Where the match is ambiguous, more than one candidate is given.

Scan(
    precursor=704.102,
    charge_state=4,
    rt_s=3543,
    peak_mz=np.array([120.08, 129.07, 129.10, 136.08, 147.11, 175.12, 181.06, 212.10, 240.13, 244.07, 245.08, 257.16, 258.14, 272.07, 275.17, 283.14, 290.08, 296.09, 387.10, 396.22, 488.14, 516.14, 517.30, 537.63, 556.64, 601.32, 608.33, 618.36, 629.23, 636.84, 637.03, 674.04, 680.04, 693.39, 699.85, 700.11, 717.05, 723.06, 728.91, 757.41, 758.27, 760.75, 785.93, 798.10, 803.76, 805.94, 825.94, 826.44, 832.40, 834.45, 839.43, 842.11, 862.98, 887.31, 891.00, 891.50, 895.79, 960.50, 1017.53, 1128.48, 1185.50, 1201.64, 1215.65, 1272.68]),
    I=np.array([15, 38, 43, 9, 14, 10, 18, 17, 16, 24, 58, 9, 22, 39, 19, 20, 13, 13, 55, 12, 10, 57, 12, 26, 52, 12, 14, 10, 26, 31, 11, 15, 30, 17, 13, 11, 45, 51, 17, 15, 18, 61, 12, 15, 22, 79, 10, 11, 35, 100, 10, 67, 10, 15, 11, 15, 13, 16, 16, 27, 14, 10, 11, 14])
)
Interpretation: EC[Carbamidomethyl]DELEEKLPNAIAALK[Carbamidomethyl]DAELEQK (more likely than not)
Observed mass: 2812.379 Da
Peak assignments:
m/z 129.10: y1-H2O
m/z 147.11: y1
m/z 212.10: int. PN
m/z 245.08: int. DE
m/z 257.16: y2-H2O
m/z 258.14: y2-NH3
m/z 272.07: b2-H2O
m/z 275.17: y2
m/z 283.14: int. PNA
m/z 290.08: b2
m/z 387.10: b3-H2O
m/z 396.22: int. LPNA
m/z 516.14: b4-H2O
m/z 517.30: y4
m/z 556.64: y15+++
m/z 601.32: y10++
m/z 629.23: b5-H2O
m/z 636.84: y11++
m/z 637.03: y17+++
m/z 680.04: y18+++
m/z 693.39: y12++
m/z 699.85: parent-NH3++++
m/z 723.06: y19+++
m/z 728.91: y13++
m/z 758.27: b6-H2O
m/z 760.75: y20+++
m/z 785.93: y14++
m/z 803.76: y21+++
m/z 825.94: y15-NH3++
m/z 826.44: y15-NH3++ isotope
m/z 832.40: y7
m/z 834.45: y15++
m/z 842.11: y22+++
m/z 887.31: b7-H2O
m/z 891.00: y16++
m/z 891.50: y16++ isotope
m/z 1017.53: y8
m/z 1128.48: b9-H2O
m/z 1201.64: y10
m/z 1272.68: y11

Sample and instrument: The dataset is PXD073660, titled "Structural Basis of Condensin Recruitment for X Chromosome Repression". This sample is of Caenorhabditis elegans origin. The study asks how the C. elegans dosage compensation condensin IDC is recruited to the X chromosomes and identifies SDC-3 as an adaptor binding the DPY-27 elbow. Purified recombinant condensin IDC subcomplexes and SDC-3 fragments were cross-linked with BS3 and analysed by cross-linking mass spectrometry to support cryo-EM structural modelling. Experimental condition: treatment: BS3 cross-linking; dose: 0.5 mM BS3; extract: in-gel trypsin digest of cross-linked bands. The enzyme used for digestion was trypsin. Mass spectrometer: Orbitrap Ascend.